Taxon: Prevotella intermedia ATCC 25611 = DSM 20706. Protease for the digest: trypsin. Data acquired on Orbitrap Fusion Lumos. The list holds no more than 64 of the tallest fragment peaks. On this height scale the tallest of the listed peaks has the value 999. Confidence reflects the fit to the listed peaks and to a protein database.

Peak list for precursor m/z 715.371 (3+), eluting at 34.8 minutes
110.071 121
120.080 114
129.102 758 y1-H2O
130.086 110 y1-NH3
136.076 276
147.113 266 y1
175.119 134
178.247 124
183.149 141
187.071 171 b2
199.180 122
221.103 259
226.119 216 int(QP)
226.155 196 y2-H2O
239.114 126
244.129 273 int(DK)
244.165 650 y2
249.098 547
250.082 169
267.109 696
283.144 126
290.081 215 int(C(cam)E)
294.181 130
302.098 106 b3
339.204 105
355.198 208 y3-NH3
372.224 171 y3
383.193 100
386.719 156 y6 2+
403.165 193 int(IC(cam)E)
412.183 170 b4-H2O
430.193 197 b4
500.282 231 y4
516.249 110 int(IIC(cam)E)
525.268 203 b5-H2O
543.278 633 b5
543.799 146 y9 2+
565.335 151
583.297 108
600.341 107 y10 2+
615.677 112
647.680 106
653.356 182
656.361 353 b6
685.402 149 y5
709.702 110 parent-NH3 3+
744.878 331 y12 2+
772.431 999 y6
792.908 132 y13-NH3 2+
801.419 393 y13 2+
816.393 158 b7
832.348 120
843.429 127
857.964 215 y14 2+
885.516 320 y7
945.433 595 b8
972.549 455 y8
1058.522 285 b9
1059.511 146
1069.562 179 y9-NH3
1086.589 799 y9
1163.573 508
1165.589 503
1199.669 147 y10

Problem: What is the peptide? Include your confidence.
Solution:
1. ADDKIIC(cam)EINSLSK(cam)QQPK (prob. 90%)